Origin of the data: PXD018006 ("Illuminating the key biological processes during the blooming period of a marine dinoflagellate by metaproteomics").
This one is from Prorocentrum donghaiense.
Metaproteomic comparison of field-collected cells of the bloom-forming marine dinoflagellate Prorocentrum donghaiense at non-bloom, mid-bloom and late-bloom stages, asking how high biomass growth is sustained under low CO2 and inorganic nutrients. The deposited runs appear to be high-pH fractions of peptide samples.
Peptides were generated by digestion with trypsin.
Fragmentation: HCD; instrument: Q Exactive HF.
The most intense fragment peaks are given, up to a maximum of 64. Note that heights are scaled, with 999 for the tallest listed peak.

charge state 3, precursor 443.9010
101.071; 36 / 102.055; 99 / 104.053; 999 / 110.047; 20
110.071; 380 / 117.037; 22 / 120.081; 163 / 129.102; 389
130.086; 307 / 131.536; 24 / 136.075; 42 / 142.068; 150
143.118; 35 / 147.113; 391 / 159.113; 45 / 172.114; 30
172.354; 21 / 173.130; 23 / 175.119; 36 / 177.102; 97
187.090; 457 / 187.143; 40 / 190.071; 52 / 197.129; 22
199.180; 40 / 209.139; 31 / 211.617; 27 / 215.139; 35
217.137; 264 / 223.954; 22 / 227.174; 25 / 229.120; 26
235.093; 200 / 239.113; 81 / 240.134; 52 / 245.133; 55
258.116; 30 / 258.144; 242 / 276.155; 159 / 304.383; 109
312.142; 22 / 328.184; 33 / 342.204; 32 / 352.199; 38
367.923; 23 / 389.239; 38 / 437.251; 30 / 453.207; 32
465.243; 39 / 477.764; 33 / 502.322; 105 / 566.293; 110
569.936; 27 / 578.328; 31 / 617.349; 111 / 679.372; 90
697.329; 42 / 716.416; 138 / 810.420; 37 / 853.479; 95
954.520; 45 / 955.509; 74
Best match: MMLTHVDLIEK
Certainty: 0.98
PTMs: none
Precursor error: -1.5 ppm
Explained intensity: 69%
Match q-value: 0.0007
Protein match: DNA-directed RNA polymerases I, II, and III subunit RPABC5 (PMIC02512_LOCUS4468, A0A7S2TE61)
Location: 89-99
Order not shown by the fragments: M1-L3
Ion assignments:
y(1)	147.11
y(2)	276.16
y(3)	389.24
y(4)	502.32
y(5)	617.35
y(6)	716.42
y(7)	853.48
y(8)	954.52
y(8)++	477.76
y(1)-H2O	129.10
y(1)-NH3	130.09
y(2)-H2O	258.14
a(2)	235.09
int. LT-CO	187.14
int. LT-H2O	197.13
int. LI-CO	199.18
int. LT	215.14
int. ML-CO	217.14
int. LI	227.17
int. DL	229.12
int. TH	239.11
int. ML	245.13
int. VDL	328.18
int. DLI	342.20
int. LTH	352.20
int. THVD	453.21
int. HVDL	465.24
imm E	102.06
imm M	104.05
imm H	110.07